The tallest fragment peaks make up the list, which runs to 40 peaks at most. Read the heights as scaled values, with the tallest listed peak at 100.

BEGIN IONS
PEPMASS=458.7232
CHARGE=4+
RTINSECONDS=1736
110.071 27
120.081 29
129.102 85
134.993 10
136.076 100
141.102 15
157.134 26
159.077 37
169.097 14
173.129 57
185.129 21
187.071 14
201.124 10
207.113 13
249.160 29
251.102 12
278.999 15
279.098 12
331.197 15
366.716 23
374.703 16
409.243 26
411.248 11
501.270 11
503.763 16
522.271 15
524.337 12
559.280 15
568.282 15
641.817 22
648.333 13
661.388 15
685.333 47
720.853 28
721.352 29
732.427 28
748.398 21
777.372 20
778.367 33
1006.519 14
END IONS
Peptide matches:
* LYDASFETKESRKEE: 99%
Mods: none; Molecular formula: C79H122N20O30; Theoretical neutral mass: 1830.8636 Da; Error: +0.1 ppm; Intensity explained: 42%; Bond coverage: 8 of 14; Protein's organism: Homo sapiens; Residues whose order the peaks leave open: L1-Y2, T8-K9, S11-E15
Assigned peaks:
120.081  F immonium
136.076  Y immonium
249.160  a2
503.763  y8^2+
559.280  y9-H2O^2+
568.282  y9^2+
641.817  y10^2+
648.333  y5
685.333  y11^2+
720.853  y12^2+
721.352  y12^2+ isotope
777.372  y6
778.367  y13^2+
1006.519  y8

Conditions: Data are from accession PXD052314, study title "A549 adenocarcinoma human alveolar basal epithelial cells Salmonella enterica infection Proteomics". Species in the dataset: Escherichia coli and Homo sapiens. Experimental condition: strain: A549; material: cells. Protease: none. The fragmentation method was HCD, and the measurements were made on Orbitrap Exploris 480.